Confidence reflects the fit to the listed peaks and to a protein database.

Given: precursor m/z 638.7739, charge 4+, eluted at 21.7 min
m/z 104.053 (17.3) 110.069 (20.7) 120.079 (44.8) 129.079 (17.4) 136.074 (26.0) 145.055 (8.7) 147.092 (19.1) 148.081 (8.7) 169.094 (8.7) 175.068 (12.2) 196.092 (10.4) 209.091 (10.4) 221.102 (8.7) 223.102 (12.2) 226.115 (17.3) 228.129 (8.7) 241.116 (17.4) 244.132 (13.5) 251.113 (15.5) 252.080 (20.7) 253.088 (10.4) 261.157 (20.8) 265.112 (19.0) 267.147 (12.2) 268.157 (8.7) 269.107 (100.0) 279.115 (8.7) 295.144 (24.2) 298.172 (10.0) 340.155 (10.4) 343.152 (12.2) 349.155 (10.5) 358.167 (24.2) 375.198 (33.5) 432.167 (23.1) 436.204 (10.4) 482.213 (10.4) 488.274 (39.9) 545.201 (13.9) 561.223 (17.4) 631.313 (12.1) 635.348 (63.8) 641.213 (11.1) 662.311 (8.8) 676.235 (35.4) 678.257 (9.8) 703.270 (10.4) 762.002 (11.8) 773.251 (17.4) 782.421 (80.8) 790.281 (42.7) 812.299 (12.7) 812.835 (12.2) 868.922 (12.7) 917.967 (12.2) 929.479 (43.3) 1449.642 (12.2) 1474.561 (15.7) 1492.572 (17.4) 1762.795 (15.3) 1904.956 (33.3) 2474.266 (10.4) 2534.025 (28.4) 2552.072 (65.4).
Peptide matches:
* MHYEDNPTDHDHMFFFLNNK	99%
PTMs: none
Chemical formula: C114H154N30O34S2
Calculated mass: 2551.0685 Da
Error: -0.8 ppm
Cleavages seen: 13 of 19
Measured neutral mass: 2551.066 Da
Order not fixed by the main ion series: M1-H2, P7-D11, N19-K20
Fragment matches:
m/z 104.053 (17.3) [immonium M] 110.069 (20.7) [immonium H] 120.079 (44.8) [immonium F] 129.079 (17.4) [n/a] 136.074 (26.0) [immonium Y] 145.055 (8.7) [n/a] 147.092 (19.1) [n/a] 148.081 (8.7) [n/a] 169.094 (8.7) [n/a] 175.068 (12.2) [n/a] 196.092 (10.4) [n/a] 209.091 (10.4) [n/a] 221.102 (8.7) [n/a] 223.102 (12.2) [n/a] 226.115 (17.3) [n/a] 228.129 (8.7) [n/a] 241.116 (17.4) [a2] 244.132 (13.5) [y2-NH3] 251.113 (15.5) [n/a] 252.080 (20.7) [n/a] 253.088 (10.4) [n/a] 261.157 (20.8) [y2] 265.112 (19.0) [n/a] 267.147 (12.2) [internal FF-CO] 268.157 (8.7) [n/a] 269.107 (100.0) [b2] 279.115 (8.7) [internal MF] 295.144 (24.2) [internal FF] 298.172 (10.0) [n/a] 340.155 (10.4) [n/a] 343.152 (12.2) [n/a] 349.155 (10.5) [n/a] 358.167 (24.2) [y3-NH3] 375.198 (33.5) [y3] 432.167 (23.1) [b3] 436.204 (10.4) [n/a] 482.213 (10.4) [n/a] 488.274 (39.9) [y4] 545.201 (13.9) [internal HYED] 561.223 (17.4) [b4] 631.313 (12.1) [n/a] 635.348 (63.8) [y5] 641.213 (11.1) [n/a] 662.311 (8.8) [n/a] 676.235 (35.4) [b5] 678.257 (9.8) [b11²⁺] 703.270 (10.4) [n/a] 762.002 (11.8) [y18³⁺] 773.251 (17.4) [b6-NH3] 782.421 (80.8) [y6] 790.281 (42.7) [b6] 812.299 (12.7) [b13²⁺] 812.835 (12.2) [n/a] 868.922 (12.7) [n/a] 917.967 (12.2) [n/a] 929.479 (43.3) [y7] 1449.642 (12.2) [n/a] 1474.561 (15.7) [b12-H2O] 1492.572 (17.4) [b12] 1762.795 (15.3) [y14] 1904.956 (33.3) [n/a] 2474.266 (10.4) [n/a] 2534.025 (28.4) [n/a] 2552.072 (65.4) [parent].

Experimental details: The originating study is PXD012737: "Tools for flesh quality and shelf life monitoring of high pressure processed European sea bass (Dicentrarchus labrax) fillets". This sample is of Dicentrarchus labrax origin. Conditions of this sample: run type: pooled QC. Digestion protease: trypsin. The mass spectrometer used for acquisition was TripleTOF 5600.